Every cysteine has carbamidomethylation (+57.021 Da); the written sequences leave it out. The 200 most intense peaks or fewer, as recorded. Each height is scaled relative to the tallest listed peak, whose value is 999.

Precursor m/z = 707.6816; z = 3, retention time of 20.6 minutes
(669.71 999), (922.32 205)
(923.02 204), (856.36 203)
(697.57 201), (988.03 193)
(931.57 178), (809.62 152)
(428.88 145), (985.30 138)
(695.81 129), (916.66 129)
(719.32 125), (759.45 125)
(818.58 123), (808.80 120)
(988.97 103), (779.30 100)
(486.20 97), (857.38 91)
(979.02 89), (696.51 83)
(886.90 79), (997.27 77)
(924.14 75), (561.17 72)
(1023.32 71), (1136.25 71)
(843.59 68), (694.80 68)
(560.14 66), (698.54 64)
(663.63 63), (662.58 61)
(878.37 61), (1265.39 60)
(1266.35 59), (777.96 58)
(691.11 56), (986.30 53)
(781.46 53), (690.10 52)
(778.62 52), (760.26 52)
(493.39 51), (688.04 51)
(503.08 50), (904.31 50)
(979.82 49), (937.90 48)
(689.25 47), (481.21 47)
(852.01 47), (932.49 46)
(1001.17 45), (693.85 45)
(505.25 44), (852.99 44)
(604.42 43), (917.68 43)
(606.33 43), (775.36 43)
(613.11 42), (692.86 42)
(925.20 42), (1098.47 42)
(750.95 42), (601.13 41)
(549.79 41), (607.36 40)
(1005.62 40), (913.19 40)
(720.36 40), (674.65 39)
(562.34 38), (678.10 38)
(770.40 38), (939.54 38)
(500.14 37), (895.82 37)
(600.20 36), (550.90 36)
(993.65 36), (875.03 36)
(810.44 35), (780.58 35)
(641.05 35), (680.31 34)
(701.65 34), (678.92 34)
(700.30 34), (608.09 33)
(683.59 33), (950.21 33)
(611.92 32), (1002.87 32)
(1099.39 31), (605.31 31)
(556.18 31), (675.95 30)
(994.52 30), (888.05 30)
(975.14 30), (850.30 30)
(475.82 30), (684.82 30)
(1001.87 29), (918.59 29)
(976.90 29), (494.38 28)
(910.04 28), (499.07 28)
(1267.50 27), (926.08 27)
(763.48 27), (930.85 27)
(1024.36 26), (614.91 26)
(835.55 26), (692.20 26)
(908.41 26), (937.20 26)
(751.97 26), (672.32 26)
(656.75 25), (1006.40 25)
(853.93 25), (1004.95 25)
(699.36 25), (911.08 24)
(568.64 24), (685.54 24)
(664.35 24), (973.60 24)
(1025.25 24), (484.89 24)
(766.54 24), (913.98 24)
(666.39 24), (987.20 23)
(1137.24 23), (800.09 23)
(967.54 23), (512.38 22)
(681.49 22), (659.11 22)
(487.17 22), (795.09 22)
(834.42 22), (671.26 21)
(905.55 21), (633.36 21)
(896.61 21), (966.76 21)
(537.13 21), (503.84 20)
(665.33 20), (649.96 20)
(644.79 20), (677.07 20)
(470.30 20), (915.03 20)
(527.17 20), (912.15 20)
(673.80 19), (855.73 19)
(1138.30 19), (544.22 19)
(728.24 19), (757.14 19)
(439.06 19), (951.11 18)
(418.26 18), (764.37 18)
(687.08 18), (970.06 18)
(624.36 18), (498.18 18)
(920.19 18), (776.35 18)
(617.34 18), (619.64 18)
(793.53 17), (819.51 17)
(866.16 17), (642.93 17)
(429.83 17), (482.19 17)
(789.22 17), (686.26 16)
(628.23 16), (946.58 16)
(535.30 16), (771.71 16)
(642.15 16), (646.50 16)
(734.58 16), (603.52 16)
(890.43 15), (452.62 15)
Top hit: DRVDMGTFTLEHDVSSALK
Estimated probability: 0.99
Molecular formula: C90H145N25O32S; Theoretical neutral mass: 2120.0208 Da; Precursor error: +1.0 ppm; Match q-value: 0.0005; Observed mass: 2120.023 Da; Order not fixed by the main ion series: R2-D4, M5-T7, S15-A17
Annotated peaks:
y(8)++	428.88
b(4)	486.20
y(5)	505.25
y(18)+++	669.71
y(7)	719.32
y(7) 13C	720.36
b(13)++	759.45
b(7)	775.36
b(7) 13C	776.35
b(14)++	808.80
y(15)++	818.58
y(8)	856.36
y(8) 13C	857.38
b(8)	922.32
b(17)++	931.57
b(18)-H2O++	979.02
y(9)	985.30
y(9) 13C	986.30
b(18)++	988.03
y(10)	1098.47
y(10) 13C	1099.39

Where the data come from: The digest was prepared with trypsin. The spectra were recorded on LTQ Orbitrap. Expect fragment mass errors of up to 0.5 m/z.